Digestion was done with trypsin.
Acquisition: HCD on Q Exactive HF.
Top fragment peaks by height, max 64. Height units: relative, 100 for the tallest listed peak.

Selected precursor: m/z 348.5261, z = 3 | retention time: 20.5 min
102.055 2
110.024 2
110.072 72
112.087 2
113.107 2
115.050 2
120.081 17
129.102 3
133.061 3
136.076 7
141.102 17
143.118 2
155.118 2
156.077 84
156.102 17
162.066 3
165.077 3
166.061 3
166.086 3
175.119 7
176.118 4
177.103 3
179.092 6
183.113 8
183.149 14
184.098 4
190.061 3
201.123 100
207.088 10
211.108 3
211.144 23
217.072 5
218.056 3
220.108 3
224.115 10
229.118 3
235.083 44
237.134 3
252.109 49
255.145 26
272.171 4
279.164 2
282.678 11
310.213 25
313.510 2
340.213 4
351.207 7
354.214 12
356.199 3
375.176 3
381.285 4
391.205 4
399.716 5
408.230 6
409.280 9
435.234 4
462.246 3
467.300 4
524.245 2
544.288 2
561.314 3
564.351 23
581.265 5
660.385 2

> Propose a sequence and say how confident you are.
DINHPIVVH (almost certain)

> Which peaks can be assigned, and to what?
110.072 = imm H; 156.077 = y1; 183.149 = internal-PI-CO; 201.123 = a2; 211.108 = b2-H2O; 211.144 = internal-PI; 224.115 = internal-NH-CO; 229.118 = b2; 237.134 = y2-H2O; 252.109 = internal-NH; 255.145 = y2; 282.678 = y5²⁺; 310.213 = internal-PIV; 351.207 = y6²⁺; 354.214 = y3; 399.716 = y7-NH3²⁺; 408.230 = y7²⁺; 409.280 = internal-PIVV; 462.246 = internal-INHP; 467.300 = y4; 564.351 = y5

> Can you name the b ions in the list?
b2.